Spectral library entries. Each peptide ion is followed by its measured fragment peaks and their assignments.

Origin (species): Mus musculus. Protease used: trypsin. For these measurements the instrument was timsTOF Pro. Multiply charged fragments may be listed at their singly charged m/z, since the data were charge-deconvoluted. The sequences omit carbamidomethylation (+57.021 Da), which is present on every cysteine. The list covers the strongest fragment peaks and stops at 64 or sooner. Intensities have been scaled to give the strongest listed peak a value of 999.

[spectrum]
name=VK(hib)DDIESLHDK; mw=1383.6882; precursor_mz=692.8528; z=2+
# mass/charge, Height, assignment
544.256, 16, b4
593.778, 14, 
599.314, 12, y5
683.845, 16, precursor-H2O++
841.443, 15, y7
957.477, 11, 
1071.496, 82, y9
1123.572, 18, b9
1285.624, 60, y10
1384.697, 999, precursor
ID confidence: 90%

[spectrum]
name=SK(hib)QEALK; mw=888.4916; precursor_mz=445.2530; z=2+
# mass/charge, Height, assignment
256.168, 17, 
267.133, 13, 
274.176, 15, a2
275.137, 16, 
284.079, 10, 
284.162, 14, b2-H2O
302.170, 83, b2
312.122, 15, 
332.231, 10, 
341.181, 14, 
377.182, 12, 
393.723, 14, 
401.738, 35, y6++
402.236, 41, a3
418.737, 21, 
427.239, 30, 
430.231, 30, b3
436.247, 60, precursor-H2O++
441.233, 17, 
460.277, 164, y4
484.246, 16, 
493.607, 29, 
500.227, 14, 
509.108, 36, 
519.279, 11, 
523.257, 21, 
541.261, 27, b4-H2O
552.319, 12, 
559.273, 40, b4
570.327, 114, y5-H2O
571.312, 76, y5-NH3
588.336, 936, y5
596.273, 15, 
630.315, 79, b5
656.398, 11, 
657.356, 20, 
667.359, 10, 
684.353, 11, 
725.356, 13, 
743.396, 42, b6
794.455, 12, 
795.424, 10, 
802.467, 80, y6
872.488, 107, 
889.499, 999, precursor
1142.608, 47, 
ID confidence: 90%